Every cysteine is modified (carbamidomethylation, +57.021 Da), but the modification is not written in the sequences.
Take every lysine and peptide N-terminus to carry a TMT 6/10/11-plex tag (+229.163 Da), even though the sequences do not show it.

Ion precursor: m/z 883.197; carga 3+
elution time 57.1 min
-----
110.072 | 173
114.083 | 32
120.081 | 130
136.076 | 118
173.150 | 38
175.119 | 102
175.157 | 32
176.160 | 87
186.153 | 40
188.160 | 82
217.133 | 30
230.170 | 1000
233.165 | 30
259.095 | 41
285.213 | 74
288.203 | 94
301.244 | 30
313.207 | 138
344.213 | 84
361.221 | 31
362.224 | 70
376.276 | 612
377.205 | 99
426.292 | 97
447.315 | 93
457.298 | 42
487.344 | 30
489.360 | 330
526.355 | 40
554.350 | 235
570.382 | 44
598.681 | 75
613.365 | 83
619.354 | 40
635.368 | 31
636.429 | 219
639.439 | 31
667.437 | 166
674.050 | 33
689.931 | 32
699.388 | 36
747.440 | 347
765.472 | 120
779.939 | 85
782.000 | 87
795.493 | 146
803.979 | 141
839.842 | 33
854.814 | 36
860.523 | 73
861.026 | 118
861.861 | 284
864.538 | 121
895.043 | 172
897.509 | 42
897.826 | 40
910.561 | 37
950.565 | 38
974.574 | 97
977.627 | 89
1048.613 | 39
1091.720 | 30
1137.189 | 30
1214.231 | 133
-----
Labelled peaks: y1 (376.276), y2 (489.360), y3 (636.429), y4 (765.472), y5 (864.538), y6 (977.627), y9++ (782.000), y11++ (895.043), b1 (377.205), y12-NH3++ (950.565), b2-CH4SO (426.292), b3-CH4SO (554.350), b4-CH4SO (667.437), b5-CH4SO (795.493), p-CH4SO+++ (861.861), internal-PEKD (699.388), Imm-F (120.081), tag ion (230.170)
Peptide: M[Oxidation]LQIQPEKDIIVEFIK
Confidence: 0.99
Formula: C114[13C]12H210N23[15N]3O32S
Calculated monoisotopic mass: 2646.5639 Da
Intensity explained: 56%
Bonds covered: 9 of 15
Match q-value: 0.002

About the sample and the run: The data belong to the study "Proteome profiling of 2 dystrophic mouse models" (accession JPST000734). Sample origin: Mus musculus. Sample conditions: strain: C57BL/6 background; material: tibialis anterior muscle; health: mixed: healthy and Duchenne muscular dystrophy models; multiplexed genotypes: wild type, mdx, mdx52 (3 mice each); fraction: IEF fraction 68. The enzyme used for digestion was trypsin. MS/MS on Q Exactive, fragmentation by HCD.